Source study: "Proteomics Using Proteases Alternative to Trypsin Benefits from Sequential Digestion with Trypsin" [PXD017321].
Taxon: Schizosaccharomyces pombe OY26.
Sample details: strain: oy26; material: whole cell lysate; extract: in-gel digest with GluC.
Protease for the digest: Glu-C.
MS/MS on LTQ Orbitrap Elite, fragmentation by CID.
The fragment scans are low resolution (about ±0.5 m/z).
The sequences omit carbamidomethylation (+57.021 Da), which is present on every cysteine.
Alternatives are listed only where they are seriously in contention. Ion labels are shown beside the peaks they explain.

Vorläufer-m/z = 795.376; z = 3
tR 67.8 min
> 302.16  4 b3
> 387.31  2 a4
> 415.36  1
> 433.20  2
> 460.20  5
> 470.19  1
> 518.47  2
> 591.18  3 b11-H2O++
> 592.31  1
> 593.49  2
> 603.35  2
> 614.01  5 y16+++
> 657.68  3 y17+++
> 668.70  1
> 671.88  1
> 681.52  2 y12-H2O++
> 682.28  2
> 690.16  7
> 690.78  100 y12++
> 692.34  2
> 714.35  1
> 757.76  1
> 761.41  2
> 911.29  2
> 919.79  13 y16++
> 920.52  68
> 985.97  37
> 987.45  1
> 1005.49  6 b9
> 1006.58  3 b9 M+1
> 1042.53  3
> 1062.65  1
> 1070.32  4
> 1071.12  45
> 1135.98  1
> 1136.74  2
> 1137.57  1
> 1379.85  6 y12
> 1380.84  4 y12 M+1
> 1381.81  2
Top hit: IMGIMPCSDPPRHDTARTISE (confidence 90%)
Mods: only the fixed ones | Molecular formula: C98H162N30O33S3 | Theoretical neutral mass: 2383.1083 Da | Explained intensity: 43% | Organism: Schizosaccharomyces pombe | Measured neutral mass: 2383.106 Da | Order not shown by the fragments: I1-G3, P6-D9, P10-E21